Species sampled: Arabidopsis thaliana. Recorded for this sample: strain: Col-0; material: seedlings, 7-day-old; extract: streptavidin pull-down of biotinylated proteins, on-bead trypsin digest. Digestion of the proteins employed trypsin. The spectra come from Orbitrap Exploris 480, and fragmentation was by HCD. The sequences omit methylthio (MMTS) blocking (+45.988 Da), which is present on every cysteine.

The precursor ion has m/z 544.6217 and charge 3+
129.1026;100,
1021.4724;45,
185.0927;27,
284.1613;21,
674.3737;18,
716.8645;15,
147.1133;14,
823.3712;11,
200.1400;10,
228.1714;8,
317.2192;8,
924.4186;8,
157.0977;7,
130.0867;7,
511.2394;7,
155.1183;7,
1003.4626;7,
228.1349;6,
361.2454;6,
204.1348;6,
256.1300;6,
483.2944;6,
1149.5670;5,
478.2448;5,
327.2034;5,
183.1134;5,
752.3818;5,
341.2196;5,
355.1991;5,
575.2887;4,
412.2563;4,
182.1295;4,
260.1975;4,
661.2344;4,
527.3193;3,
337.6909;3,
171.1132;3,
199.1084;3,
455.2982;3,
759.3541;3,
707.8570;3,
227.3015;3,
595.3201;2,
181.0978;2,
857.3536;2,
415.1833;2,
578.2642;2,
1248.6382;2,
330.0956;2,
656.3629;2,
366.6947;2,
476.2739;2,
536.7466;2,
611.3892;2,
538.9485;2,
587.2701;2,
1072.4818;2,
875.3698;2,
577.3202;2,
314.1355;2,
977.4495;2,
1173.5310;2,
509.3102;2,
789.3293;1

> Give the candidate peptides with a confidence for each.
1. KAP(ox)AVKPTCPTDTLK, probability 90%

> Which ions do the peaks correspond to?
147.1133: y1 +K, 260.1975: y2 +L, 361.2454: y3 +T, 476.2739: y4 +D, 577.3202: y5 +T, 674.3737: y6 +P, 337.6909: y6++, 823.3712: y7 +C, 924.4186: y8 +T, 1021.4724: y9 +P, 511.2394: y9++, 1149.5670: y10 +K, 575.2887: y10++, 1248.6382: y11 +V, 716.8645: y13++ +P(ox)A, 478.2448: y13+++, 752.3818: y14++ +A, 200.1400: b2 +KA, 157.0977: b3++ +P(ox), 483.2944: b5 +AV, 611.3892: b6 +K, 129.1026: y1-H2O, 130.0867: y1-NH3, 656.3629: y6-H2O, 1003.4626: y9-H2O, 707.8570: y13-H2O++, 182.1295: b2-H2O, 183.1134: b2-NH3, 455.2982: a5, 538.9485: precursor-NH3+++, 171.1132: internal-AV, 181.0978: internal-PT-H2O, 185.0927: internal-AP(ox), 199.1084: internal-PT, 228.1714: internal-VK, 256.1300: internal-AP(ox)A, 284.1613: internal-P(ox)AV, 314.1355: internal-PTD, 327.2034: internal-KPT, 355.1991: internal-AP(ox)AV, 412.2563: internal-P(ox)AVK, 415.1833: internal-PTDT, 509.3102: internal-P(ox)AVKP, 661.2344: internal-PTCPTD